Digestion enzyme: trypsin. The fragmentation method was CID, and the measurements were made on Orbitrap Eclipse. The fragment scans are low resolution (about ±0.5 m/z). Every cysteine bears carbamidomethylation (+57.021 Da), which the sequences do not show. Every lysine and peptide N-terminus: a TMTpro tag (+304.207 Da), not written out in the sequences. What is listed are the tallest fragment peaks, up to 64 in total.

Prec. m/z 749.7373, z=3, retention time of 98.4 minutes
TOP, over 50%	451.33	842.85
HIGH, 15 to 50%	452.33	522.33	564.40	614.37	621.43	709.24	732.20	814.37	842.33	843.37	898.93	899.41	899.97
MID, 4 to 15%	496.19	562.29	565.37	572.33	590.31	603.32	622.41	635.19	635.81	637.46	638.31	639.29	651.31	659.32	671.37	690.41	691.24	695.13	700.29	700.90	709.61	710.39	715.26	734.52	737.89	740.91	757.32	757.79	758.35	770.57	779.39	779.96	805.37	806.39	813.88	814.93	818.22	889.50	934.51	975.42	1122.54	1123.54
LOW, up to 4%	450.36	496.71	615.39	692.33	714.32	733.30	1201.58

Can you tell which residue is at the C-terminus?
K = lysine.

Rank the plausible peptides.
{"DAFAPQGMFEDLGLK": "firm, 99%"}

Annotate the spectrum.
451.33: y1+, 564.40: y2+, 621.43: y3+, 734.52: y4+, 638.31: b3+, 709.24: b4+, 934.51: b6+, 1122.54: b8+, 635.81: b9++, 757.32: b11++, 814.37: b12++, 842.85: b13++, 899.41: b14++, 805.37: y12++ or b12-H2O++, 452.33: y1+ M+1, 565.37: y2+ M+1, 622.41: y3+ M+1, 1123.54: b8+ M+1

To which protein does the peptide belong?
1-deoxy-D-xylulose-5-phosphate synthase (dxs, A0A291QKB6), residues 232 to 246.

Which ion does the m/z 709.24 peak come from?
The m/z 709.24 peak is b4+, meaning the first 4 residues (DAFA), charge 1+.

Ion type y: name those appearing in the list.
y1, y2, y3 and y4.

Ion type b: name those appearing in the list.
b3, b4, b6, b8, b9, b11, b12, b13 and b14.